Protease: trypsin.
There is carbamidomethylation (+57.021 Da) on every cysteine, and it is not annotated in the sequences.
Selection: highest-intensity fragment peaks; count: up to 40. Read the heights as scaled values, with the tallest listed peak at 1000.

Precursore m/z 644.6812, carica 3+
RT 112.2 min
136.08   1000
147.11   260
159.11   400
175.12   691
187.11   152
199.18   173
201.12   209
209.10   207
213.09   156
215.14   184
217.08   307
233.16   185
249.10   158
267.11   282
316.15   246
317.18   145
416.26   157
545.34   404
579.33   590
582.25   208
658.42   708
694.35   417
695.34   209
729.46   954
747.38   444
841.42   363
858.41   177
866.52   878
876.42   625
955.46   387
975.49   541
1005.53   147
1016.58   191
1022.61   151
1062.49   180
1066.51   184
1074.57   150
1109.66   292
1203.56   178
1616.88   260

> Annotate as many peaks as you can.
175.12 → y1+ +R
545.34 → y5+
658.42 → y6+ +L
729.46 → y7+ +A
866.52 → y8+ +H
1022.61 → y10+ +GV
1616.88 → y15+
187.11 → b2+ +SV
316.15 → b3+ +E
582.25 → b5+ +HE
695.34 → b6+ +L
1066.51 → b10+
1203.56 → b11+ +H
694.35 → b13++ +AL
159.11 → a2+
201.12 → int. LS
209.10 → int. HA
249.10 → int. EH-H2O
267.11 → int. EH

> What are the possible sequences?
SVEHELQSGVHALSVIAR
Match probability: 99%
Alternatives: none in contention